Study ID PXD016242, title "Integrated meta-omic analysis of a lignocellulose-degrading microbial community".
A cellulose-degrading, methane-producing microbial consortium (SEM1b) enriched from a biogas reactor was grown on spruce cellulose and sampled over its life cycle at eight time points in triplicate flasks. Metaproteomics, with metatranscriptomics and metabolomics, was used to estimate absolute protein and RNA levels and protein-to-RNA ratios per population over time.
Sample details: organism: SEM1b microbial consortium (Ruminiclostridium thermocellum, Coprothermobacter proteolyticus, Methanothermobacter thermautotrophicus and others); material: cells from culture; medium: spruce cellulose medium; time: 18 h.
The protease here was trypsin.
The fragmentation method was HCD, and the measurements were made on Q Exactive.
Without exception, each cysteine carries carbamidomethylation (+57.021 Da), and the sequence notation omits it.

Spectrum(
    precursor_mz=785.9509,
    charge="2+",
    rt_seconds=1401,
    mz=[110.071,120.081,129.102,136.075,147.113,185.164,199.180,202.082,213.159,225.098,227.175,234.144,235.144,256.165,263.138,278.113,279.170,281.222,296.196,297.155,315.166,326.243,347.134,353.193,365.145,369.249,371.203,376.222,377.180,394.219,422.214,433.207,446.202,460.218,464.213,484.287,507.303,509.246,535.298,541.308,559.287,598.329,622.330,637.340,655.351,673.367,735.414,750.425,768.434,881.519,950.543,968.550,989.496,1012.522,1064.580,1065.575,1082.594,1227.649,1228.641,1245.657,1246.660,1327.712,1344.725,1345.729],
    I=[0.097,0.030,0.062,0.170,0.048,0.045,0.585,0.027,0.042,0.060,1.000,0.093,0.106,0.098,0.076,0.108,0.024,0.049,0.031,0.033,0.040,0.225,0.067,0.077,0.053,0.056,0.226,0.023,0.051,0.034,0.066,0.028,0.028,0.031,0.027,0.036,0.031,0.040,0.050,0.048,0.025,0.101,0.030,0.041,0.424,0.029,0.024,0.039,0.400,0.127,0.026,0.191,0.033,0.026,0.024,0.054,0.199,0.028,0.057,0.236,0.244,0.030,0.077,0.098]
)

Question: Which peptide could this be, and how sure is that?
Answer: LLVYNSILGGGLHSK
Chance of being right: 99%

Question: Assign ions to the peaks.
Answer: 110.07 Imm-H, 129.10 y1-H2O, 136.08 Imm-Y, 147.11 y1, 185.16 LV-CO internal, 199.18 a2, 202.08 NS internal, 213.16 LV internal, 225.10 HS internal, 227.18 b2, 234.14 y2, 235.14 VY-CO internal, 263.14 VY internal, 278.11 YN internal, 297.16 NSI-H2O internal, 315.17 NSI internal, 326.24 b3, 347.13 YNS-H2O internal, 353.19 y3-H2O, 365.15 YNS internal, 371.20 y3, 376.22 LVY internal, 377.18 VYN internal, 464.21 VYNS internal, 484.29 y4, 541.31 y5, 598.33 y6, 637.34 y7-H2O, 655.35 y7, 750.43 y8-H2O, 768.43 y8, 881.52 y9, 950.54 y10-H2O, 968.55 y10, 1064.58 y11-H2O, 1065.58 y11-NH3, 1082.59 y11, 1227.65 y12-H2O, 1245.66 y12, 1246.66 y12 iso1, 1344.73 y13, 1345.73 y13 iso1

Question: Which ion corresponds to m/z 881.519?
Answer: At m/z 881.519: y9, corresponding to the last 9 residues (ILGGGLHSK), charge 1+.

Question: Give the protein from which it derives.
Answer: Peptidase M16 domain protein (Cthe_0986, A3DE39, Acetivibrio thermocellus), residues 283 to 297.